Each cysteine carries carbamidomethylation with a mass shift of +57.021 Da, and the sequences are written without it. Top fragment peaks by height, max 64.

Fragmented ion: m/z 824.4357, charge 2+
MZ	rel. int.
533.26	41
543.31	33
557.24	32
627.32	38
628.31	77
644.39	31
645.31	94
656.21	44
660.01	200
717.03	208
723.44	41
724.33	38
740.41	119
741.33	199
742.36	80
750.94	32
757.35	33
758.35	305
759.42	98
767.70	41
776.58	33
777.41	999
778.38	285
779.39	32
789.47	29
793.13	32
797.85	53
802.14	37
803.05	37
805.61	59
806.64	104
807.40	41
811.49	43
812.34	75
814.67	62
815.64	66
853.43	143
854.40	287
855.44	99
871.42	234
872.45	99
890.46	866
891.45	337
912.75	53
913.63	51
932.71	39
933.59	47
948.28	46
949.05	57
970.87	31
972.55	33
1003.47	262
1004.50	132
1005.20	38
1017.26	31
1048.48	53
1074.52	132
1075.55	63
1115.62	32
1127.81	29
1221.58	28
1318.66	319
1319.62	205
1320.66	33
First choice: NTNPFAILPFGFGPR
Assignment confidence: 0.99
PTMs: none
Molecular formula: C79H114N20O19
Calculated monoisotopic mass: 1646.8569 Da
Intensity explained: 77%
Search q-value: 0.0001
Residues whose order the peaks leave open: N1-T2, P9-F10, G11-R15
Peak annotations: y5 at 533.26; b5-NH3 at 557.24; b6-H2O at 627.32; b6-NH3 at 628.31; b6 at 645.31; y12(2+) at 660.01; y13(2+) at 717.03; b7-H2O at 740.41; b7-NH3 at 741.33; b7-NH3+i at 742.36; b7 at 758.35; b7+i at 759.42; y7 at 777.41; y7+i at 778.38; b8-H2O at 853.43; b8-NH3 at 854.40; b8-NH3+i at 855.44; b8 at 871.42; b8+i at 872.45; y8 at 890.46; y8+i at 891.45; y9 at 1003.47; y9+i at 1004.50; y10 at 1074.52; y10+i at 1075.55; b10 at 1115.62; y11 at 1221.58; y12 at 1318.66

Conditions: Origin (species): Magallana gigas. Experimental condition: material: gill mitochondria; extract: phosphoprotein-enriched mitochondrial proteins. Digestion enzyme: trypsin. Fragmentation: CID. Low-resolution MS/MS; allow 0.5 m/z on fragment masses.